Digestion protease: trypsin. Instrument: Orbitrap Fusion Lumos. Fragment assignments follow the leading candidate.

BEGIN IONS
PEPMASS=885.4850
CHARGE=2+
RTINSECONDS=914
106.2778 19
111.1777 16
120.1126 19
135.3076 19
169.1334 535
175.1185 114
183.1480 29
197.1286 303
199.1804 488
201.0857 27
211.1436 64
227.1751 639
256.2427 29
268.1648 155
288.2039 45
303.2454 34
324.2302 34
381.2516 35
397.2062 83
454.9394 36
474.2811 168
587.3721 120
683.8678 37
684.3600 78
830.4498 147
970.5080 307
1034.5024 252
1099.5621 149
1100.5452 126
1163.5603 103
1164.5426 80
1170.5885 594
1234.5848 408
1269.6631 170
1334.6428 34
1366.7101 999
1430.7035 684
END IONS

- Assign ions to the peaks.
  169.1334 int. PV-CO; 175.1185 y_1; 183.1480 int. IP-CO; 197.1286 int. PV; 199.1804 a_2; 201.0857 int. AE; 211.1436 int. IP; 227.1751 b_2; 268.1648 int. PVA; 288.2039 y_2; 324.2302 int. LIP; 381.2516 int. IPVA; 397.2062 int. PVAE; 474.2811 y_3; 830.4498 y_6; 970.5080 y_8-CH4SO; 1034.5024 y_8; 1170.5885 y_10-CH4SO; 1234.5848 y_10; 1269.6631 y_11-CH4SO; 1366.7101 y_12-CH4SO; 1430.7035 y_12

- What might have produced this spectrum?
  #1 LLIPVAEGM(ox)NEIWLR: 99%

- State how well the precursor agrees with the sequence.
  We calculate m/z 885.4846, so the error is +0.5 ppm.

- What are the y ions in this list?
  y1, y2, y3, y6, y8, y10 and y12.

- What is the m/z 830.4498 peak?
  m/z 830.4498, ion y_6, the last 6 residues (NEIWLR), charge 1+.

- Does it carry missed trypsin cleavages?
  Count: 0.